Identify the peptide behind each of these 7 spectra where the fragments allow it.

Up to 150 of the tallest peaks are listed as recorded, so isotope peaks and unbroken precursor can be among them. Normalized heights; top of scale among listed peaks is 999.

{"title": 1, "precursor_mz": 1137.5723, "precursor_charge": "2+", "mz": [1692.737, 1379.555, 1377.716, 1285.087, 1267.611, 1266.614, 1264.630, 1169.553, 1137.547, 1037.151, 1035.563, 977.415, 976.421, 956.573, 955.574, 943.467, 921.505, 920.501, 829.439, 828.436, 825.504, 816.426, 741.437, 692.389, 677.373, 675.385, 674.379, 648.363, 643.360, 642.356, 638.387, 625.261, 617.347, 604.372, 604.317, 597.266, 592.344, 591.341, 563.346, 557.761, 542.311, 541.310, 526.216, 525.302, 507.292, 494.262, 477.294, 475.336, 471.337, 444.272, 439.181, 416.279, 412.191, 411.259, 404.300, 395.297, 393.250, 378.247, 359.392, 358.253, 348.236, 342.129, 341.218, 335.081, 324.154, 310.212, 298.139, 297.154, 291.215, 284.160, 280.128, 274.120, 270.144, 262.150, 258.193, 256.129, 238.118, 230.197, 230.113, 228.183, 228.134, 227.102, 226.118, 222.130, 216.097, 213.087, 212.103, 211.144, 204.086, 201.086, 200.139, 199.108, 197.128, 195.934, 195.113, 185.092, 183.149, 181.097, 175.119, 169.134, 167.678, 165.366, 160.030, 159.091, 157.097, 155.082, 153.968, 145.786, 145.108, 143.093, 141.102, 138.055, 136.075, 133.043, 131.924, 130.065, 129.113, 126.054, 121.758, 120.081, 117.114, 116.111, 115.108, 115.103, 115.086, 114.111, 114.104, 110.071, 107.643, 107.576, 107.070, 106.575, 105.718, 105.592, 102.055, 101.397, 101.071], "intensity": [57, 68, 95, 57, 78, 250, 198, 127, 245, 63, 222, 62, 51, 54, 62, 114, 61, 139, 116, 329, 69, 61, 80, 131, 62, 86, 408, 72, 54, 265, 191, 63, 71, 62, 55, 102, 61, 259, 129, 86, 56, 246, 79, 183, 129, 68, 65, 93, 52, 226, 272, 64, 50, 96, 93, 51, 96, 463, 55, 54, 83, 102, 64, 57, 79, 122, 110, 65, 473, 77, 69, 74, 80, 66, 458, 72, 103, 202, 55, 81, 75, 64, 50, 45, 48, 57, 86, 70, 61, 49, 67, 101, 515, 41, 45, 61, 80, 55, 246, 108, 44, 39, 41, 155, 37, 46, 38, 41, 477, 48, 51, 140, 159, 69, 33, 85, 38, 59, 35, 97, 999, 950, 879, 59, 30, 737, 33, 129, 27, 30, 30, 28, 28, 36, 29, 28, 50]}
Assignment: (itraq4)-LWFTLDSPPEDWTYSK(itraq4) as its M+1 isotope - 99%
Molecular formula: C103[13C]6H153N21[15N]2O30 | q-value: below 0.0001 | Organism: Mus musculus | Observed mass: 2273.130 Da (M+1 peak)
Assigned peaks: Imm-E 102.055, reporter ion 114.104, reporter ion 114.111, reporter ion 115.103, reporter ion 115.108, reporter ion 116.111, reporter ion 117.114, Imm-F 120.081, Imm-Y 136.075, whole tag 145.108, Imm-W 159.091, a1 230.197, b1 258.193, y1 291.215, PPE internal 324.154, PED internal 342.129, y2 378.247, a2 416.279, PPED internal 439.181, b2 444.272, y3 541.310, y3 iso1 542.311, a3 563.346, b3 591.341, b3 iso1 592.344, PPEDW internal 625.261, y4 642.356, y4 iso1 643.360, b4-H2O 674.379, b4-H2O iso1 675.385, b4 692.389, y5 828.436, y5 iso1 829.439, b6 920.501, b6 iso1 921.505, y6 943.467, y8 1169.553, y9 1266.614, y9 iso1 1267.611

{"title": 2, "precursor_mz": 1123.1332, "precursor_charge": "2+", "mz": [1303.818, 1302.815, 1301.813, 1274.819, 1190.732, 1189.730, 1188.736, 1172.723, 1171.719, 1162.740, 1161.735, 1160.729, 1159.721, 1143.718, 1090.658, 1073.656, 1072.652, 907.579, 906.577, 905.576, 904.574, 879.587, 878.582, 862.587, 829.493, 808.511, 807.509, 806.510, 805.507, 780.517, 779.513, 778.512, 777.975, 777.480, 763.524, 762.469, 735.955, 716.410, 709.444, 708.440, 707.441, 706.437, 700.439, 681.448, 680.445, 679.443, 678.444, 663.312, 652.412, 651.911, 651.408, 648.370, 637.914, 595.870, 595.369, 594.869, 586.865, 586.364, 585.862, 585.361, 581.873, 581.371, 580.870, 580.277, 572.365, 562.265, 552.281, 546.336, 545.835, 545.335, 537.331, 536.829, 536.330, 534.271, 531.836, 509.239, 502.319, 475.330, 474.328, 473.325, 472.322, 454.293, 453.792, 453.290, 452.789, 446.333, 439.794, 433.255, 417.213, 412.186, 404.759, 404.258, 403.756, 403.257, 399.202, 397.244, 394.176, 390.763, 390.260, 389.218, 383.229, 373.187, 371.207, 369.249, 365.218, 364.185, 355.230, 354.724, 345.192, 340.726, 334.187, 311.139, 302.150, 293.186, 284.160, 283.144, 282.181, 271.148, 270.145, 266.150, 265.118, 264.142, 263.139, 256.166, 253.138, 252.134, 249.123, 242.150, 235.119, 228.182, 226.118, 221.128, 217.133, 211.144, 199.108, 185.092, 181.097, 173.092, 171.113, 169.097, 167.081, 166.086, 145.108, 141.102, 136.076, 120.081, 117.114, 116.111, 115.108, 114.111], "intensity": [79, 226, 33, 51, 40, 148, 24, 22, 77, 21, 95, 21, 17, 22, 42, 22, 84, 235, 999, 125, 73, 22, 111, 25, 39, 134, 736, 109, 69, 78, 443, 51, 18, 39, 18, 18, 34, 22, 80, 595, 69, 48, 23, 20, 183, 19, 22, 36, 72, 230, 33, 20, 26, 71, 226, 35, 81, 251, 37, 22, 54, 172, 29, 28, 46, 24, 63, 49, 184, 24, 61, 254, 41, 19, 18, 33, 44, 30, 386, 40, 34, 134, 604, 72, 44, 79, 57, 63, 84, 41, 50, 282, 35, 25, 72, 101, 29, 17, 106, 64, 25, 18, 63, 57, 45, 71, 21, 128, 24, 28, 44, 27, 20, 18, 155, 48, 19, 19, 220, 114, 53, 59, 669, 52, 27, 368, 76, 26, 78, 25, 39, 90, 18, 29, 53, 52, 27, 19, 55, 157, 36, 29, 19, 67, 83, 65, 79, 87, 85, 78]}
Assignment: (itraq4)-GK(itraq4)PHVVPSVLPATFYTPF - 99%
Molecular formula: C104[13C]6H165N23[15N]2O25 | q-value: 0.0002 | Organism: Mus musculus | Observed mass: 2244.252 Da
Assigned peaks: reporter ion 114.111, reporter ion 115.108, reporter ion 116.111, reporter ion 117.114, Imm-F 120.081, Imm-Y 136.076, PA-CO internal 141.102, whole tag 145.108, y1 166.086, PS-H2O internal 167.081, PA internal 169.097, TP-CO internal 171.113, AT internal 173.092, TP-H2O internal 181.097, PS internal 185.092, TP internal 199.108, LP internal 211.144, TF-CO internal 221.128, PH internal 235.119, TF internal 249.123, PAT-H2O internal 252.134, PAT-H2O internal iso1 253.138, y2 263.139, y2 iso1 264.142, YT internal 265.118, VPS-H2O internal 266.150, PAT internal 270.145, PAT internal iso1 271.148, LPA internal 282.181, FY-CO internal 283.144, VPS internal 284.160, FY internal 311.139, PHV internal 334.187, y3 364.185, VVPS internal 383.229, TFY-H2O internal 394.176, PSVL internal 397.244, TFY internal 412.186, PATF internal 417.213, PHVV internal 433.255, a2 446.333, b2 474.328, b2 iso1 475.330, y4-H2O 509.239, PATFY internal 580.277, b9-H2O(2+) 586.364, b9-H2O(2+) iso1 586.865, b9(2+) 595.369, b9(2+) iso1 595.870, b10(2+) 651.911, b10(2+) iso1 652.412, a4 680.445, a4 iso1 681.448, b11(2+) 700.439, b4 708.440, b4 iso1 709.444, b12(2+) 735.955, b13-H2O(2+) 777.480, b13-H2O(2+) iso1 777.975, a5 779.513, a5 iso1 780.517, b5 807.509, b5 iso1 808.511, a6 878.582, a6 iso1 879.587, b6 906.577, b6 iso1 907.579, b8-H2O 1072.652, b8-H2O iso1 1073.656, b8 1090.658, a9 1161.735, a9 iso1 1162.740, b9-H2O 1171.719, b9-H2O iso1 1172.723, b9 1189.730, b9 iso1 1190.732, a10 1274.819, b10 1302.815, b10 iso1 1303.818

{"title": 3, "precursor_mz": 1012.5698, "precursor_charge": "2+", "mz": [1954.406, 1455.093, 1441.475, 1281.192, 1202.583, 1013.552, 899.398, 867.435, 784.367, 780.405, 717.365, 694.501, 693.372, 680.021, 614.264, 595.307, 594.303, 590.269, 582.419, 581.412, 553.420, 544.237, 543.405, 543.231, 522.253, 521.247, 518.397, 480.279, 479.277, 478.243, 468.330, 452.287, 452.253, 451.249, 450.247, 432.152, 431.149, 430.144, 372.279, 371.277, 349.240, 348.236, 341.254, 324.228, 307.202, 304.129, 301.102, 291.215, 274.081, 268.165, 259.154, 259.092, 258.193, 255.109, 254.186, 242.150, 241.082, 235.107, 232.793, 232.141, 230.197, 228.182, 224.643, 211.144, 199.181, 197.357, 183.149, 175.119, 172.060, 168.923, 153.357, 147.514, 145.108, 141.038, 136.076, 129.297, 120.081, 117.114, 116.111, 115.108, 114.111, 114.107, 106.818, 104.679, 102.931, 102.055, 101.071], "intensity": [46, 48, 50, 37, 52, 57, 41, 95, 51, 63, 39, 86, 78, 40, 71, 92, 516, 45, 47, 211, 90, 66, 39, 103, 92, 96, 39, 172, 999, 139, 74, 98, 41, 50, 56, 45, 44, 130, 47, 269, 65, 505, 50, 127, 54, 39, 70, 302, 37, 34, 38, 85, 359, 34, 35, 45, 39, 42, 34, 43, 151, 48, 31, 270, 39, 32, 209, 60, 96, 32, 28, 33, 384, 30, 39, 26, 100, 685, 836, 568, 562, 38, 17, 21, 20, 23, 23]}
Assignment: (itraq4)-LLPLLQTSFSSVN(deam)MGK(itraq4) - 99%
Molecular formula: C86[13C]6H154N20[15N]2O26S | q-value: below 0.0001 | Organism: Mus musculus | Observed mass: 2023.125 Da
Assigned peaks: Imm-Q 101.071, reporter ion 114.107, reporter ion 114.111, reporter ion 115.108, reporter ion 116.111, reporter ion 117.114, Imm-F 120.081, whole tag 145.108, LP-CO internal 183.149, LP internal 211.144, a1 230.197, SF internal 235.107, LQ internal 242.150, b1 258.193, y1 291.215, LPL internal 324.228, y2 348.236, y2 iso1 349.240, b2 371.277, b2 iso1 372.279, PLLQ internal 452.287, b3 468.330, y3 479.277, y3 iso1 480.279, a4 553.420, b4 581.412, b4 iso1 582.419, y4 594.303, y4 iso1 595.307, y5 693.372, b5 694.501, y6 780.405, y7 867.435, y10 1202.583

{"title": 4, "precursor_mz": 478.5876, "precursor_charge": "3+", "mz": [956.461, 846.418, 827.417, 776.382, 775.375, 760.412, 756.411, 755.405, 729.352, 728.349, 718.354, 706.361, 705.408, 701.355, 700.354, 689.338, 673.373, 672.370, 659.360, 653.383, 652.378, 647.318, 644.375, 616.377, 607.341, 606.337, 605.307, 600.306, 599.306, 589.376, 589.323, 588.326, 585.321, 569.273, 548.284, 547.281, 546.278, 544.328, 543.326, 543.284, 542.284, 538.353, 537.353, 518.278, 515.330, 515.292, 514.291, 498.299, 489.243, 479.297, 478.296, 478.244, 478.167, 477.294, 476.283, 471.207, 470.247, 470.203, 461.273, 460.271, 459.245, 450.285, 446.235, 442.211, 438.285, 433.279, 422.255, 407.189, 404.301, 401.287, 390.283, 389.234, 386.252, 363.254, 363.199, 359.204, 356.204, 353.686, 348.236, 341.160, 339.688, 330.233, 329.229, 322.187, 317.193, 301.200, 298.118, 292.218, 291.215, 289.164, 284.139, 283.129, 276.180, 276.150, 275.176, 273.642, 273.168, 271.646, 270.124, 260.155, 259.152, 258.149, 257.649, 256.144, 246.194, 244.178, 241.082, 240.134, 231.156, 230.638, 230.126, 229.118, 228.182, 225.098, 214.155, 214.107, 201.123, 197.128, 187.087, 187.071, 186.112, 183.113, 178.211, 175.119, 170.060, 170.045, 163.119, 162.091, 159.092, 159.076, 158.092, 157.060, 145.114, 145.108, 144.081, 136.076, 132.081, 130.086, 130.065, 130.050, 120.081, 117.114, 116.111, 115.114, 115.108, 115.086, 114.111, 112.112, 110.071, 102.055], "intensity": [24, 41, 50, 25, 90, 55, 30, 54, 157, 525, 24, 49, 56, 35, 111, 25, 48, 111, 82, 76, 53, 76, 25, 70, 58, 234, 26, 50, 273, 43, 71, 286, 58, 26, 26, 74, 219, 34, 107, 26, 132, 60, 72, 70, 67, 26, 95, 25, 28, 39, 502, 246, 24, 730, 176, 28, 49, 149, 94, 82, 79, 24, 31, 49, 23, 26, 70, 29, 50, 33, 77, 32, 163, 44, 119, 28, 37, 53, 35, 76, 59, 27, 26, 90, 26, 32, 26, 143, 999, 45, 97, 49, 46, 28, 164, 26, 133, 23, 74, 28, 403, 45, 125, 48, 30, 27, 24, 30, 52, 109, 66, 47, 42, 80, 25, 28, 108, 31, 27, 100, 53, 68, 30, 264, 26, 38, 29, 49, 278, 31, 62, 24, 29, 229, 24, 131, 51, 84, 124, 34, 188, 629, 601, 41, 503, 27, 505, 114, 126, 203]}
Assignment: (itraq4)-NPWGEVEWK(itraq4) as its M+1 isotope - 99%
Molecular formula: C62[13C]6H97N15[15N]2O17 | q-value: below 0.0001 | Organism: Mus musculus | Observed mass: 1432.741 Da (M+1 peak)
Assigned peaks: Imm-E 102.055, reporter ion 114.111, reporter ion 115.108, reporter ion 115.114, reporter ion 116.111, reporter ion 117.114, whole tag 145.108, Imm-W 159.092, y2-NH3(2+) 230.638, a1 231.156, b1 259.152, b1 iso1 260.155, y1 291.215, y1 iso1 292.218, PWG internal 341.160, b2 356.204, y6(2+) 446.235, y2-NH3 460.271, PWGE internal 470.203, PWGE internal iso1 471.207, a3 514.291, a3 iso1 515.292, b3 542.284, b3 iso1 543.284, PWGEV internal 569.273, y3-H2O 588.326, b4 599.306, b4 iso1 600.306, y3 606.337, y3 iso1 607.341, a5 700.354, a5 iso1 701.355, y4 705.408, b5 728.349, b5 iso1 729.352, b6 827.417, b7 956.461

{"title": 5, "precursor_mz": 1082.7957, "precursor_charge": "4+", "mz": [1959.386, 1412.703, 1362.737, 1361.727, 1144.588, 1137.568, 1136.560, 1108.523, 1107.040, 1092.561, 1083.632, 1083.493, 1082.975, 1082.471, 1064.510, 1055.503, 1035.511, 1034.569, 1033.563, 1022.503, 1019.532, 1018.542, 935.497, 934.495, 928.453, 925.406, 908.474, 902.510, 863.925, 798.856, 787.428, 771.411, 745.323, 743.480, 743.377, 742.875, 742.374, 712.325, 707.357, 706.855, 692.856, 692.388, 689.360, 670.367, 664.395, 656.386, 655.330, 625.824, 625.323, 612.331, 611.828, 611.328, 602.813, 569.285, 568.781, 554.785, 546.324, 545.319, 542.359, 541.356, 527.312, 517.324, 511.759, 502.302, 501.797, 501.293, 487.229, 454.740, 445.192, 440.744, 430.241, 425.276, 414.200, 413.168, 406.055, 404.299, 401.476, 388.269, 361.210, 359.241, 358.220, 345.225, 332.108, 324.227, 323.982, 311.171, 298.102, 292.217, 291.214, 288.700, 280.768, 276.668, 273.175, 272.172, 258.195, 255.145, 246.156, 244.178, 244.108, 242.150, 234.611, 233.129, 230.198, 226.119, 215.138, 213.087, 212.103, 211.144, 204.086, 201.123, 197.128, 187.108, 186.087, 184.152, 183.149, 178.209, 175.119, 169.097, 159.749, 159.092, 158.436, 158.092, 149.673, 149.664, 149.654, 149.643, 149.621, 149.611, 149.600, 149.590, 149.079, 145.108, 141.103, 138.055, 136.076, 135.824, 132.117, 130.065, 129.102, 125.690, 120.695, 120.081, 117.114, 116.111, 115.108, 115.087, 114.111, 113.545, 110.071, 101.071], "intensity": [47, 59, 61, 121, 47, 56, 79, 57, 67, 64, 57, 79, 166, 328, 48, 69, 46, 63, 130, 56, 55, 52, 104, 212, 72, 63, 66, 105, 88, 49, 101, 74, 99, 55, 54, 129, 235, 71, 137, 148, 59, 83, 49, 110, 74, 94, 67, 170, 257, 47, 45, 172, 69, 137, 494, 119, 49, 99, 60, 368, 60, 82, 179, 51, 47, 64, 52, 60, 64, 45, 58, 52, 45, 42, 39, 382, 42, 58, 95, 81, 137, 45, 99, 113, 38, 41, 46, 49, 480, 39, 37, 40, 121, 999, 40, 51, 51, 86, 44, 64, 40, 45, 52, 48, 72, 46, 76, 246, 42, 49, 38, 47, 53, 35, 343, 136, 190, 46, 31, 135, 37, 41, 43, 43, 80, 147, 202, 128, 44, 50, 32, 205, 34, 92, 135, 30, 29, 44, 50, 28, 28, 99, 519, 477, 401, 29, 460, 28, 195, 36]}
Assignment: (itraq4)-VNPSQTHNNLYAWGQETGAPILTDDVSLQVFMDHLK(itraq4) as its M+1 isotope - 90%; (itraq4)-VNPSQTHNNLYAWGQ(deam)ETGAPILTDDVSLQVFMDHLK(itraq4) - 10%
Deamidation and a 13C precursor both add about 1 Da.
Molecular formula: C187[13C]6H296N50[15N]2O59S | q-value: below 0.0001 | Organism: Mus musculus | Observed mass: 4327.154 Da (M+1 peak)
Assigned peaks, taking the likeliest candidate: Imm-Q 101.071, Imm-H 110.071, reporter ion 114.111, reporter ion 115.108, reporter ion 116.111, reporter ion 117.114, Imm-F 120.081, Imm-Y 136.076, AP-CO internal 141.103, whole tag 145.108, GQ-CO internal 158.092, Imm-W 159.092, AP internal 169.097, PI-CO internal 183.149, PI-CO internal iso1 184.152, GQ internal 186.087, VS internal 187.108, LT-H2O internal 197.128, SL internal 201.123, PI internal 211.144, NP internal 212.103, LT internal 215.138, GAP internal 226.119, LQ internal 242.150, WG internal 244.108, b1 244.178, y1 291.214, y1 iso1 292.217, PIL internal 324.227, TDD internal 332.108, b2 358.220, y2 404.299, PSQT internal 414.200, PILT internal 425.276, LTDD internal 445.192, b7(2+) 454.740, b8(2+) 511.759, y3 541.356, y3 iso1 542.359, b9(2+) 568.781, b9(2+) iso1 569.285, b10(2+) 625.323, b10(2+) iso1 625.824, PILTDD internal 655.330, y4 656.386, b5 670.367, b11(2+) 706.855, b11(2+) iso1 707.357, b12(2+) 742.374, b12(2+) iso1 742.875, b12(2+) iso2 743.377, b6 771.411, y5 787.428, b14(2+) 863.925, b7 908.474, y6 934.495, y6 iso1 935.497, b8 1022.503, y7 1033.563, y7 iso1 1034.569, b19(2+) 1107.040, b9 1136.560, b9 iso1 1137.568, y8-NH3 1144.588, y10 1361.727, y10 iso1 1362.737, b11 1412.703

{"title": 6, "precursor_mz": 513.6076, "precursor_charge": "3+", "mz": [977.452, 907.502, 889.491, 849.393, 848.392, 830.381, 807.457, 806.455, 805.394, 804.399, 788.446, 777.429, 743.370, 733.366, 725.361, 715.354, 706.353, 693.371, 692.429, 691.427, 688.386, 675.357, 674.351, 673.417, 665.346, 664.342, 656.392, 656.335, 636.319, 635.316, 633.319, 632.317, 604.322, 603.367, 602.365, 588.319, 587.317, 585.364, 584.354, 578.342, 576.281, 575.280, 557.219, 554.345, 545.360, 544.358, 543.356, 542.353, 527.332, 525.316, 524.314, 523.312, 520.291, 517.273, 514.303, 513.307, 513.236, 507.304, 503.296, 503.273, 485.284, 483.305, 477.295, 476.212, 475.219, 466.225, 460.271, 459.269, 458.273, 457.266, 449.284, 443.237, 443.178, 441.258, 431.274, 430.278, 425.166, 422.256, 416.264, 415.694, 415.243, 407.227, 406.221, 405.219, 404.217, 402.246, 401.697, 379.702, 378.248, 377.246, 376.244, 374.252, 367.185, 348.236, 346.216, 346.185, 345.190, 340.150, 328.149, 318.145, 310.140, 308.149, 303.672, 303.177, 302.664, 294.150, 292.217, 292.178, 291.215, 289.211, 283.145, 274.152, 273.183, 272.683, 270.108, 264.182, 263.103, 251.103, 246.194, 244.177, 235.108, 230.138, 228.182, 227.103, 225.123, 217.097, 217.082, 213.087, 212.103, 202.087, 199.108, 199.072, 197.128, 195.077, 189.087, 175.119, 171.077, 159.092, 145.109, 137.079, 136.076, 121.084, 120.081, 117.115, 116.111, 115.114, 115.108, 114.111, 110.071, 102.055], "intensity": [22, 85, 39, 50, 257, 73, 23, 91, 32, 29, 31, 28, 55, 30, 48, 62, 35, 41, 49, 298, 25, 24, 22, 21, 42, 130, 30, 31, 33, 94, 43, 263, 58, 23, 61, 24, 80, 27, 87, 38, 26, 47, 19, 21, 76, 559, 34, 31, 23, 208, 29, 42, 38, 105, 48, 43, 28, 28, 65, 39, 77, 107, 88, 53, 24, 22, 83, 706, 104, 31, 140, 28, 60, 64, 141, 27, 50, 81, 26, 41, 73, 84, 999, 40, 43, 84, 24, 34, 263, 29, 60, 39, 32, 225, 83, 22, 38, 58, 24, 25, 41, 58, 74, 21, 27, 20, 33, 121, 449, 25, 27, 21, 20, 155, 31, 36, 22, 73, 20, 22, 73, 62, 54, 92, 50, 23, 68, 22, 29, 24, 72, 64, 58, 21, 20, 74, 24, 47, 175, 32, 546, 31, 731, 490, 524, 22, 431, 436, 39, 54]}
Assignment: (itraq4)-FNPETDFLT(-h2o)GK(itraq4) - 80%
Observed mass: 1537.801 Da
Assigned peaks: Imm-E 102.055, reporter ion 114.111, reporter ion 115.108, reporter ion 115.114, reporter ion 116.111, reporter ion 117.115, Imm-F 120.081, Imm-F iso1 121.084, whole tag 145.109, TD-CO internal 189.087, LT(-h2o) internal 197.128, TD-H2O internal 199.072, PE-CO internal 199.108, NP internal 212.103, TD internal 217.082, PE internal 227.103, DF-CO internal 235.108, DF internal 263.103, a1 264.182, y4(2+) 272.683, y4(2+) iso1 273.183, y1 291.215, b1 292.178, y1 iso1 292.217, PET-H2O internal 310.140, PET internal 328.149, y8(3+) 346.185, y5(2+) 346.216, y2 348.236, b2 406.221, b2 iso1 407.227, y3 431.274, PETD internal 443.178, b3 503.273, y4-NH3 527.332, y4 544.358, y4 iso1 545.360, a4 604.322, b4 632.317, b4 iso1 633.319, y5-H2O 673.417, y5 691.427, y5 iso1 692.429, b5-H2O 715.354, b5 733.366, y6-H2O 788.446, y6 806.455, y6 iso1 807.457, b6-H2O 830.381, b6 848.392, b6 iso1 849.393, y7-H2O 889.491, y7 907.502, b7-H2O 977.452

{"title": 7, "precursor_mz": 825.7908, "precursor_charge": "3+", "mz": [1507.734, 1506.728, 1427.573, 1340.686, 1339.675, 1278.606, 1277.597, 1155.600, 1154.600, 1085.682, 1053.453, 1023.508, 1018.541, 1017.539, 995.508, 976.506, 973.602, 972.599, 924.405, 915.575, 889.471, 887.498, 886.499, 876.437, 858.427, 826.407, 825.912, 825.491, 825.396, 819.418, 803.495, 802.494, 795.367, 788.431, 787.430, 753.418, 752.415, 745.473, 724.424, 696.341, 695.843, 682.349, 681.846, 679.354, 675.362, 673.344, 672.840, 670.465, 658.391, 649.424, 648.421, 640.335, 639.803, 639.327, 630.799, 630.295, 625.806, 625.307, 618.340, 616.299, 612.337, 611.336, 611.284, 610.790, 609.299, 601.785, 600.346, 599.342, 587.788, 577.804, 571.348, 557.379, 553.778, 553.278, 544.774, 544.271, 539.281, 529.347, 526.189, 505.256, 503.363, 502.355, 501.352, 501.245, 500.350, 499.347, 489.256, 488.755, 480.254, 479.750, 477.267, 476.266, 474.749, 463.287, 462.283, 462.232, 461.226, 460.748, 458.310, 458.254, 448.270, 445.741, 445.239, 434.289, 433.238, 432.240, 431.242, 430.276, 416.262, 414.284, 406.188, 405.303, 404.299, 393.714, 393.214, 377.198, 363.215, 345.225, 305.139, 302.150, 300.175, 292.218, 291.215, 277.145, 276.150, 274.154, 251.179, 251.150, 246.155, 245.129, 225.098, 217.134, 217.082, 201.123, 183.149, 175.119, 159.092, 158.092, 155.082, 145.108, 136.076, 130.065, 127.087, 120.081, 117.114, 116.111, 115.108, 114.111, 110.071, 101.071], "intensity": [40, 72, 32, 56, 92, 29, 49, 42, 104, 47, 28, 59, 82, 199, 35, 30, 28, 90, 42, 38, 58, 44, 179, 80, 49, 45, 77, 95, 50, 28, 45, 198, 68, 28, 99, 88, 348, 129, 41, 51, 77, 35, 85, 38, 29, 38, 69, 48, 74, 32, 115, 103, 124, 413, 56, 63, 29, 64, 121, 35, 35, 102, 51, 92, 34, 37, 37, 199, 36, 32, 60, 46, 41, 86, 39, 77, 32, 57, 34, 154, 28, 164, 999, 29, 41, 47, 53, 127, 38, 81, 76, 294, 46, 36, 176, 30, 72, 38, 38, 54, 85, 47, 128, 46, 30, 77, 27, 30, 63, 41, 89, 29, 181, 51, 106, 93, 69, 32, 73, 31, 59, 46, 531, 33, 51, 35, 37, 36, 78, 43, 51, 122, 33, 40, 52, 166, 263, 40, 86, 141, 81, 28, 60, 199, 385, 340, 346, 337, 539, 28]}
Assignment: (itraq4)-MTVYLHSEN(deam)GILGLGPFPLK(itraq4) - 90%
Molecular formula: C110[13C]6H183N25[15N]2O30S | Observed mass: 2474.351 Da
Assigned peaks: Imm-H 110.071, reporter ion 114.111, reporter ion 115.108, reporter ion 116.111, reporter ion 117.114, Imm-F 120.081, GP-CO internal 127.087, Imm-Y 136.076, whole tag 145.108, GP internal 155.082, TV internal 201.123, SE internal 217.082, PF-CO internal 217.134, HS internal 225.098, PF internal 245.129, LH internal 251.150, y3(2+) 251.179, b1 276.150, y1 291.215, y1 iso1 292.218, GPF internal 302.150, b2 377.198, y2 404.299, y2 iso1 405.303, b6(2+) 445.239, b6(2+) iso1 445.741, a3 448.270, b3-H2O 458.254, b3 476.266, TVYL internal 477.267, b7-H2O(2+) 479.750, b7-H2O(2+) iso1 480.254, b7(2+) 488.755, b7(2+) iso1 489.256, YLHS internal 501.245, y3 501.352, y3 iso1 502.355, y3 iso2 503.363, b8-H2O(2+) 544.271, b8-H2O(2+) iso1 544.774, b8(2+) 553.278, b8(2+) iso1 553.778, b9-H2O(2+) 601.785, b9(2+) 610.790, a4 611.336, a4 iso1 612.337, b10-H2O(2+) 630.295, b10-H2O(2+) iso1 630.799, b4 639.327, b4 iso1 640.335, y4 648.421, y4 iso1 649.424, b11(2+) 695.843, b11(2+) iso1 696.341, y5 745.473, b5 752.415, b5 iso1 753.418, y6 802.494, y6 iso1 803.495, b6 889.471, y7 915.575, y8 972.599, y8 iso1 973.602, b7 976.506, y9 1085.682, b10 1277.597, b10 iso1 1278.606

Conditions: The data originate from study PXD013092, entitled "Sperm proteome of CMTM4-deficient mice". The biological source of the sample is Mus musculus. Sample details: material: sperm; itraq mix: Cmtm4 knockout and wild type. Digested with trypsin. Analysis was carried out on Q Exactive.